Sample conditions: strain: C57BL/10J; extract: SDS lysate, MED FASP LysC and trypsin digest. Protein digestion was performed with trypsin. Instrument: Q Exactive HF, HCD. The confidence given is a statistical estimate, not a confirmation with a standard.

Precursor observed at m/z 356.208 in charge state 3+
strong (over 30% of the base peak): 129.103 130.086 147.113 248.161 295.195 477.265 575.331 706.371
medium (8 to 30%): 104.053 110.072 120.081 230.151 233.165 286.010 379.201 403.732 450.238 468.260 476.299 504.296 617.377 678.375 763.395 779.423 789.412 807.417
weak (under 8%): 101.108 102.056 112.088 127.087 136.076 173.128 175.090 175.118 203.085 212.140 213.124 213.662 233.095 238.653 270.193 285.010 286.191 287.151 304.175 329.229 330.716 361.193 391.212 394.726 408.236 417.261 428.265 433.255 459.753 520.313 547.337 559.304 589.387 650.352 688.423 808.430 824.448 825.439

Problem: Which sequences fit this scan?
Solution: LFRSLAMTK
Confidence in the match: 0.99

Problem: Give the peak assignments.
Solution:
mz,ion
101.108,K immonium
104.053,M immonium
112.088,R-NH3 immonium
120.081,F immonium
129.103,y(1)-H2O
130.086,y(1)-NH3
147.113,y(1)
175.090,AM-CO internal
203.085,AM internal
230.151,y(2)-H2O
233.095,MT internal
233.165,a(2)
248.161,y(2)
304.175,FR internal
361.193,y(3)-H2O
379.201,y(3)
391.212,FRS internal
394.726,y(7)-H2O^2
403.732,y(7)^2
417.261,b(3)
428.265,RSLA internal
450.238,y(4)
468.260,y(8)-H2O^2
476.299,a(4)
477.265,y(8)^2
504.296,b(4)
617.377,b(5)
650.352,y(6)

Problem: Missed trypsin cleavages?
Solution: The sequence shows 1: after R3.